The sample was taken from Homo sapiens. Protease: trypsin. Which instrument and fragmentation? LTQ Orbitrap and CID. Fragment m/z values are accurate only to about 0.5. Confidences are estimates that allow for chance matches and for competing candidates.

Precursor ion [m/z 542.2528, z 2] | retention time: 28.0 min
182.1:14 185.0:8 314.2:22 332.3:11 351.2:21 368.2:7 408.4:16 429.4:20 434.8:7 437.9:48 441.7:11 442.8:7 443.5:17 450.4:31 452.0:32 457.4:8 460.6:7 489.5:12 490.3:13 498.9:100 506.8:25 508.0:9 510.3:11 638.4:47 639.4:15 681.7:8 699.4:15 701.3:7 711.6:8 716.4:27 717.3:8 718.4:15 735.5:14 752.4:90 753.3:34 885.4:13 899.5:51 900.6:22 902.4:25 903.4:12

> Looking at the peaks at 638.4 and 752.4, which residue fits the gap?
The interval measures 114.0 and matches asparagine (N), residue mass 114.0.

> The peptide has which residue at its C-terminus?
That is tyrosine (Y).

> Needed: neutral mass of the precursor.
1082.491 Da, found by subtracting 1.00728 from the m/z and multiplying the difference by 2.

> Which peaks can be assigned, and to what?
ion	m/z
y1	182.1
y2	368.2
y4	638.4
y5	752.4
y6	899.5
y6(2+)	450.4
y7(2+)	498.9
b2	185.0
b3	332.3
b6	716.4
b7	902.4
b7(2+)	452.0
y2-17	351.2
b3-18	314.2
b6-17	699.4
b7-17	885.4
y4 M+1	639.4
b6 M+1	717.3
y5 M+1	753.3
y6 M+1	900.6
b7 M+1	903.4

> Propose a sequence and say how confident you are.
SPFNNRWY - 99%

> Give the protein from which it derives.
Prothrombin (F2, P00734), residues 576 to 583.

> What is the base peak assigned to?
Assignment for m/z 498.9: y7(2+), i.e. the last 7 residues (PFNNRWY), charge 2+.